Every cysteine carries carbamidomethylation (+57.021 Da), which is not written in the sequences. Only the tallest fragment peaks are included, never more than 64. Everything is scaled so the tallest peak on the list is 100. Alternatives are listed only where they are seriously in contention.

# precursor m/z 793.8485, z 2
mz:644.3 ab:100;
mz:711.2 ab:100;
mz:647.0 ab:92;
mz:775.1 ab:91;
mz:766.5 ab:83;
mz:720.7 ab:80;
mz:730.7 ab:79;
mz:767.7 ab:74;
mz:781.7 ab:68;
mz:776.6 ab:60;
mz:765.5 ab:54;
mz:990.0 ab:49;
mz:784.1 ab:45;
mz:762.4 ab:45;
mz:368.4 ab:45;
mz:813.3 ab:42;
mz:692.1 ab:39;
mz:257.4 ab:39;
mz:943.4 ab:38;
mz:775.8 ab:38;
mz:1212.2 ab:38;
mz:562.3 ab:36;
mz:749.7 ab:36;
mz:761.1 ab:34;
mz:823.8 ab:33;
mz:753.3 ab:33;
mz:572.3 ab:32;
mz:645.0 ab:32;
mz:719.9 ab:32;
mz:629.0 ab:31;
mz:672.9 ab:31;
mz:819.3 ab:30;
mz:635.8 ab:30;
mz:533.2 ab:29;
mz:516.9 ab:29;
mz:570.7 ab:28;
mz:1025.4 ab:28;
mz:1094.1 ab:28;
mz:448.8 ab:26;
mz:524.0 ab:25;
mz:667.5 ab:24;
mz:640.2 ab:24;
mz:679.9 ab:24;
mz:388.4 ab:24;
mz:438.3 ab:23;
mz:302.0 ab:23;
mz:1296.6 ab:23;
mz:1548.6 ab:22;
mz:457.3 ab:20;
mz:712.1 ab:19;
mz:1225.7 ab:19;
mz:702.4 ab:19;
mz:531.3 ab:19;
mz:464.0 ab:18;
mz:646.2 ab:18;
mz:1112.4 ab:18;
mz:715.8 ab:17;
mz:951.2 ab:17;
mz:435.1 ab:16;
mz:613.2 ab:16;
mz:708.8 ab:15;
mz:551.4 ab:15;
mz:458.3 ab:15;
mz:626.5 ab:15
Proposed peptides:
#1 (-17.03)-QAADAAEKQESPTEE: 99%
Modifications: cyclisation to pyroglutamate on the N-terminus
Chemical formula: C64H99N17O30
Calculated monoisotopic mass: 1585.6744 Da
Precursor error: +5.1 ppm
Bond coverage: 6 of 14
Source protein: Protein translocase subunit SecA (secA, A0A2T5IMH3)
Residues: 835-849
Precursor neutral mass: 1585.682 Da
Order taken from the database: Q1-A3, D4-E7, P12-E15
Ion assignments: [(448.8, "b9++"), (562.3, "y5"), (640.2, "b7"), (667.5, "y12++"), (819.3, "y7"), (1025.4, "b10"), (1112.4, "b11")]

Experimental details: The sample is from Trichococcus patagoniensis. The digesting enzyme was trypsin. Instrument: LTQ Orbitrap, CID. Low-resolution MS/MS; allow 0.5 m/z on fragment masses.